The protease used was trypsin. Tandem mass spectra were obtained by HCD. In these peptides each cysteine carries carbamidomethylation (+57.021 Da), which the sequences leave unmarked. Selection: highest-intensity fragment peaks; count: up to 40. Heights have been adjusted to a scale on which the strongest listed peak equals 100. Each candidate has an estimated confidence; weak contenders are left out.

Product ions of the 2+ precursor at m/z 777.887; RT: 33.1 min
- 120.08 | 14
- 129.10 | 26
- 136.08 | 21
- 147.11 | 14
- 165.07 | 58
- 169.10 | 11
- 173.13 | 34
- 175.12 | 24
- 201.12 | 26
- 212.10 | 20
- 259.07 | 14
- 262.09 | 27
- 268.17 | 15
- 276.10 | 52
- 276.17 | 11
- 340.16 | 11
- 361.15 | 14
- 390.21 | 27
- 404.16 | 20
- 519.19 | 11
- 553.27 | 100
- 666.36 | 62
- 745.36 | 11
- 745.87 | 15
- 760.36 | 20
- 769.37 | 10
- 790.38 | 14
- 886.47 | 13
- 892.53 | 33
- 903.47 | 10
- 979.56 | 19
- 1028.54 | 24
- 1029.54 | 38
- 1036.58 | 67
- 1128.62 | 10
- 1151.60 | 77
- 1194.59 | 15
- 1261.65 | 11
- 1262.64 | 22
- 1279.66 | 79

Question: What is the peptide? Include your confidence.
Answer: M[Oxidation]QQDGSLLIYNTR (prob. 0.90)

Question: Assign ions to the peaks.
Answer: immonium Y 136.08; int. SL-CO 173.13; y(1) 175.12; int. SL 201.12; b(2)-CH4SO 212.10; b(2) 276.10; y(2) 276.17; b(3)-CH4SO 340.16; y(3) 390.21; b(3) 404.16; b(4) 519.19; y(4) 553.27; y(5) 666.36; precursor-NH3^2+ 769.37; y(7) 892.53; y(8) 979.56; y(9) 1036.58; y(10) 1151.60; y(11)-H2O 1261.65; y(11)-NH3 1262.64; y(11) 1279.66